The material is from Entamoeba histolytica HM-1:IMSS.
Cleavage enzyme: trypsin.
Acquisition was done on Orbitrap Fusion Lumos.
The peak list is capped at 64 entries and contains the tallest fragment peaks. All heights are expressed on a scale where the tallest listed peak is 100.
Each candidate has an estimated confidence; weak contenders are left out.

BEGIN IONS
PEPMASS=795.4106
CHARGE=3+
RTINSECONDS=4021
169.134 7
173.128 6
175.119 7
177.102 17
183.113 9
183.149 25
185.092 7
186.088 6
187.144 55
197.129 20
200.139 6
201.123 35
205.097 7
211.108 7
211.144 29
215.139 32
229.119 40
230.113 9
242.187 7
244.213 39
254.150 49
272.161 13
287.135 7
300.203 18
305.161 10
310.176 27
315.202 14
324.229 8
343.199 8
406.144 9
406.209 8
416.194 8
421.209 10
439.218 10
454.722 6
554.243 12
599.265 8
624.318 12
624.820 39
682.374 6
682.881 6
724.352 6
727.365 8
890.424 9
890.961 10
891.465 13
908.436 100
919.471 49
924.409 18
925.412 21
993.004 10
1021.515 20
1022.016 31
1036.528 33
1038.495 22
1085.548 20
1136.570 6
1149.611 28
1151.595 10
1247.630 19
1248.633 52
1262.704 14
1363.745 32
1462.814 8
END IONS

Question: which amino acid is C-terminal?
Lysine, written K.

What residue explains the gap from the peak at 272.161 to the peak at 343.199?
Gap of 71.038 observed, consistent with residue mass 71.037 for alanine (A).

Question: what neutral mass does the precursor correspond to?
2383.210 Da, where the mass equals 3 times (m/z − 1.00728).

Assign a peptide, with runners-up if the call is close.
#1 LTGAGFGGC[Carbamidomethyl]TVTLLKPSAVDEYK: secure

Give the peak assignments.
310.176 is y2 +YK | 439.218 is y3 +E | 554.243 is y4 +D | 724.352 is y6 +AV | 908.436 is y8 +PS | 454.722 is y8²⁺ | 1036.528 is y9 +K | 1149.611 is y10 +L | 1262.704 is y11 +L | 1363.745 is y12 +T | 682.374 is y12²⁺ | 1462.814 is y13 +V | 890.961 is y16²⁺ +GC[Carbamidomethyl]T | 919.471 is y17²⁺ +G | 993.004 is y18²⁺ +F | 1021.515 is y19²⁺ +G | 1085.548 is y21²⁺ +GA | 215.139 is b2 +LT | 272.161 is b3 +G | 343.199 is b4 +A | 421.209 is y3-H2O | 211.108 is y3-H2O²⁺ | 890.424 is y8-H2O | 197.129 is b2-H2O | 254.150 is b3-H2O | 187.144 is a2 | 315.202 is a4 | 173.128 is internal TV-CO | 177.102 is internal GF-CO | 183.113 is internal TV-H2O | 185.092 is internal PS | 186.088 is internal GAG | 201.123 is internal TV | 205.097 is internal GF | 230.113 is internal TGA | 242.187 is internal LK | 287.135 is internal TGAG | 599.265 is internal PSAVDE | 682.881 is y12²⁺ 13C | 891.465 is y16²⁺ 13C | 1022.016 is y19²⁺ 13C

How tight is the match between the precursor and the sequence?
The theoretical value, m/z 795.4104, yields a relative error of +0.3 ppm.

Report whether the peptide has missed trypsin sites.
None.

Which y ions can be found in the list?
y2, y3, y4, y6, y8, y9, y10, y11, y12, y13, y16, y17, y18, y19 and y21.